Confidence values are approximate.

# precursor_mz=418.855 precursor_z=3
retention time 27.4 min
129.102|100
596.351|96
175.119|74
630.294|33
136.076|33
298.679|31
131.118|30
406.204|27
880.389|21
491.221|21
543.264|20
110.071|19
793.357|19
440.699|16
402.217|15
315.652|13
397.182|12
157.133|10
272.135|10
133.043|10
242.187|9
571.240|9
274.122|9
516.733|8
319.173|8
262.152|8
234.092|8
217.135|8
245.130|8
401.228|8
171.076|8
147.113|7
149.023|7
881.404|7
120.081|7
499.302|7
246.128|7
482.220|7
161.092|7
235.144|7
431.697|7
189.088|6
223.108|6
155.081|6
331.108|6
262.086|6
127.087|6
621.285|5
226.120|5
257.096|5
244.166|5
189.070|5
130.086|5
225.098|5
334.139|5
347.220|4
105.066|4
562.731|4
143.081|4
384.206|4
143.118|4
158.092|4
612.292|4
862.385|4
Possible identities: {"LC[Carbamidomethyl]TSYSHSGSR": 0.99}
Modifications: carbamidomethylation on C2 | Backbone bonds with an ion: 10 of 10 | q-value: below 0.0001 | Neutral mass: 1253.543 Da | Residues whose order the peaks leave open: none
Peaks accounted for: imm. H = 110.071 | imm. C(cam) = 133.043 | imm. Y = 136.076 | y1-NH3+ = 158.092 | TS-CO internal = 161.092 | TS-H2O internal = 171.076 | y1+ = 175.119 | TS internal = 189.088 | SH internal = 225.098 | C[Carbamidomethyl]T-CO internal = 234.092 | a2+ = 246.128 | C[Carbamidomethyl]T internal = 262.086 | y2+ = 262.152 | y5++ = 272.135 | b2+ = 274.122 | y6++ = 315.652 | y3+ = 319.173 | y7++ = 397.182 | y4+ = 406.204 | y8-H2O++ = 431.697 | y8++ = 440.699 | y9-H2O++ = 482.220 | y9++ = 491.221 | y5+ = 543.264 | y10-NH3++ = 562.731 | y10++ = 571.240 | y6-H2O+ = 612.292 | y6+ = 630.294 | y7+ = 793.357 | y8-H2O+ = 862.385 | y8+ = 880.389

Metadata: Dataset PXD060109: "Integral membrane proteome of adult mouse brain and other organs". The origin of the sample is Mus musculus. Membrane preparations extracted with 100 mM Na2CO3 pH 11, pellets solubilized in ComplexioLyte91, short SDS-PAGE, in-gel tryptic digestion; nanoLC C18 reversed-phase, LTQ Orbitrap XL (also Q Exactive HF-X), label-free quantification. Sample details: genotype: wild type; material: bladder; extract: integral membrane fraction (carbonate-extracted); time: adult. The protease used was trypsin.